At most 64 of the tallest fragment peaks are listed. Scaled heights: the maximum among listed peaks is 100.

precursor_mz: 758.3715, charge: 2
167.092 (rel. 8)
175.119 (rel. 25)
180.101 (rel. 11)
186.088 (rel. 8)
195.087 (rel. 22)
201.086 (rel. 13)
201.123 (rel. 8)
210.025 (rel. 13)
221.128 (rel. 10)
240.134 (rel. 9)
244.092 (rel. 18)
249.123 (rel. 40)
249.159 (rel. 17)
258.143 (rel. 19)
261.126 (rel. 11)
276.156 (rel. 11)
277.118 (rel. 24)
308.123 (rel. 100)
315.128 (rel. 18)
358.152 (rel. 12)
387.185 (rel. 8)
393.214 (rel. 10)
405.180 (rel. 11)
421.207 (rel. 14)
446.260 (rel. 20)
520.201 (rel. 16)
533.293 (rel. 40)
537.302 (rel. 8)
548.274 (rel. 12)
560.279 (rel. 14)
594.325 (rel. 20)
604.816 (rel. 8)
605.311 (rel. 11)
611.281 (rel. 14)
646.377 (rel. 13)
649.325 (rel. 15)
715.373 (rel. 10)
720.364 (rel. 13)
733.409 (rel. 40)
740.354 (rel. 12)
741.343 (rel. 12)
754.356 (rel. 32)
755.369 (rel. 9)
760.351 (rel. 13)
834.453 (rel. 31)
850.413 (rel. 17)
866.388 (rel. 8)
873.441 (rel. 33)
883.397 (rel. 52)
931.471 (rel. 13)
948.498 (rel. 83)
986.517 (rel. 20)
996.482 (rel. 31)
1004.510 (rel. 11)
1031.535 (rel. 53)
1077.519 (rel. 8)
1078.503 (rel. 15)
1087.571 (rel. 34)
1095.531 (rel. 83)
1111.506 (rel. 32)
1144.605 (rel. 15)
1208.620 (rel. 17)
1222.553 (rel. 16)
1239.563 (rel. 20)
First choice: SGYIM[Oxidation]NTSISGLEK (confident)
Modifications: oxidation on M5
Calculated monoisotopic mass: 1514.7287 Da
Order not shown by the fragments: S1-Y3, G11-L12, E13-K14
Assigned peaks:
- y2-H2O+, 258.143
- y2+, 276.156
- b3+, 308.123
- int(SGLE), 387.185
- a4+, 393.214
- b4+, 421.207
- y4+, 446.260
- y5+, 533.293
- y10++, 548.274
- y11++, 604.816
- y6+, 646.377
- y7+, 733.409
- y8+, 834.453
- y9-NH3+, 931.471
- y9+, 948.498
- y10-CH4SO+, 1031.535
- y10-H2O+, 1077.519
- y10-NH3+, 1078.503
- y10+, 1095.531
- y11+, 1208.620
Probable co-eluting peptide: FEQDIEC[Carbamidomethyl]GGGYIK/2 at m/z 758.34, with b2+ 277.118, b3+ 405.180, b4+ 520.201, y5+ 537.302, y6+ 594.325, y7+ 754.356, y8+ 883.397, y9+ 996.482, y10+ 1111.506, y11+ 1239.563

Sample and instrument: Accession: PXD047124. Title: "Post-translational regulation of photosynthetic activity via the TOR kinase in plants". The sample was prepared from Nicotiana benthamiana. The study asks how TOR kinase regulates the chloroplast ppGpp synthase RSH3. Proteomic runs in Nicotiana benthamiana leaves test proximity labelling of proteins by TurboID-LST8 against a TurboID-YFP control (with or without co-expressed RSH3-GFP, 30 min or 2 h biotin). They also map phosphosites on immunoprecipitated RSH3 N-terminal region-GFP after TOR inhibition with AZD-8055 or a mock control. Sample conditions: material: leaf; treatment: biotin labelling; time: 2 h; extract: streptavidin enrichment of biotinylated proteins. The peptides result from digestion with trypsin. Spectra were acquired by HCD fragmentation; the instrument was Q Exactive.